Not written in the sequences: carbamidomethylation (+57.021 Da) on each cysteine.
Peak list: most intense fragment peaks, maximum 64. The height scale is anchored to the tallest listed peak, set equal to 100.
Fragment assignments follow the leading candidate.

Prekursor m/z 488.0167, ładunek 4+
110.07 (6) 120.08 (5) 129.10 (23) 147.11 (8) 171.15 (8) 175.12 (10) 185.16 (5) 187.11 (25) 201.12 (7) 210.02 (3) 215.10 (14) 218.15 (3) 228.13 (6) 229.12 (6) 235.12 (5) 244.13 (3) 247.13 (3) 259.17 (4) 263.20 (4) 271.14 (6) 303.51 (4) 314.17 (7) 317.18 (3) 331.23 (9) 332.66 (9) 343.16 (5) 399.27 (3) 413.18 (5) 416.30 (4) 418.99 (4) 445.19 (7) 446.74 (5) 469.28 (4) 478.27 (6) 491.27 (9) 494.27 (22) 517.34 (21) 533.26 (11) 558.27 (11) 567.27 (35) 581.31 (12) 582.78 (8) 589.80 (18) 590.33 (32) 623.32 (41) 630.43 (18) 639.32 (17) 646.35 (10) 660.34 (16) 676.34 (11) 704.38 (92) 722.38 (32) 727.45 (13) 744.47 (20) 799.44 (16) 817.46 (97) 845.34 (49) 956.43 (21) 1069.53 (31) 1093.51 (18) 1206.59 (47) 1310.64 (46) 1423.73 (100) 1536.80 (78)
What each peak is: y1 +K = 147.11, y2 +A = 218.15, y3 +L = 331.23, y12 = 1310.64, y13 +I = 1423.73, y14 +L = 1536.80, b2 +DV = 215.10, b3 +V = 314.17, y1-H2O = 129.10, y2-NH3 = 201.12, y11-NH3^2 = 589.80, a2 = 187.11, imm. H = 110.07
Suggested sequence: DVVVLIDREQGGEAHLAK [fairly high, 90%]
Mods: none
Elemental formula: C84H141N25O28
Intensity explained: 29%
Backbone bonds with an ion: 8 of 17
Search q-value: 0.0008
Source protein: Uridine 5'-monophosphate synthase (CHLRE_01g048950v5, A0A2K3E7W9)
Taxon: Chlamydomonas reinhardtii
Observed mass: 1948.038 Da
Stretches of unproven order: D1-V2, D7-H15

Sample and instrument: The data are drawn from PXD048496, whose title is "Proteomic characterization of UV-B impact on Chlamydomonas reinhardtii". The specimen is from Chlamydomonas reinhardtii. Sample conditions: material: cells, membrane-enriched pellet; treatment: UV-B; time: 16 h; medium: High Salt Medium. The sample was digested using trypsin. Recorded on Q Exactive HF.